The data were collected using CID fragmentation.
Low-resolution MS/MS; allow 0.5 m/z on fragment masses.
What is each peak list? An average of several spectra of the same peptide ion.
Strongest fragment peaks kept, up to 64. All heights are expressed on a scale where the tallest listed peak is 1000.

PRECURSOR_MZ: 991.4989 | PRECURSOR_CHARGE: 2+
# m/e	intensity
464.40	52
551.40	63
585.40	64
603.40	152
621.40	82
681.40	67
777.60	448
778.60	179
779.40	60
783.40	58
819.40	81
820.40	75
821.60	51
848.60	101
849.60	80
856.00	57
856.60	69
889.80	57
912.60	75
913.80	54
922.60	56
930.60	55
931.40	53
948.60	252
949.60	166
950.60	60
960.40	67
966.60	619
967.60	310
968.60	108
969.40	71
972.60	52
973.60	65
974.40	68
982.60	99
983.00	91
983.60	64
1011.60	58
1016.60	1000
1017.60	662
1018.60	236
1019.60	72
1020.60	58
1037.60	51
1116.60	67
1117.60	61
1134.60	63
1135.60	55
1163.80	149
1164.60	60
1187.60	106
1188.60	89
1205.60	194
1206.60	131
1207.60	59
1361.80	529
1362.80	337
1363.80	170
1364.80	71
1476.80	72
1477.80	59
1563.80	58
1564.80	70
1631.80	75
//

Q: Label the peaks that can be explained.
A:
464.40  y4
551.40  y5 +S
777.60  y7 +PE
848.60  y8 +A
1016.60  y10 +PA
1163.80  y11 +F
1361.80  y13 +PT
681.40  y13^2
1476.80  y14 +D
1563.80  y15 +S
856.00  y16^2 +F
912.60  y17^2 +L
621.40  b6
819.40  b8 +PT
966.60  b9 +F
1134.60  b11 +PA
1205.60  b12 +A
1631.80  b16
603.40  b6-18
948.60  b9-18
1116.60  b11-18
1187.60  b12-18
982.60  parent-18^2
778.60  y7+i
949.60  b9-18+i
967.60  b9+i
1017.60  y10+i
1135.60  b11+i
1188.60  b12-18+i
1206.60  b12+i
1362.80  y13+i
1477.80  y14+i
1564.80  y15+i

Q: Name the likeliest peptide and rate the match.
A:
* GTLFSDPTFPAAPESLGFK | almost certain

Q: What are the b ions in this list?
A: b6, b8, b9, b11, b12 and b16.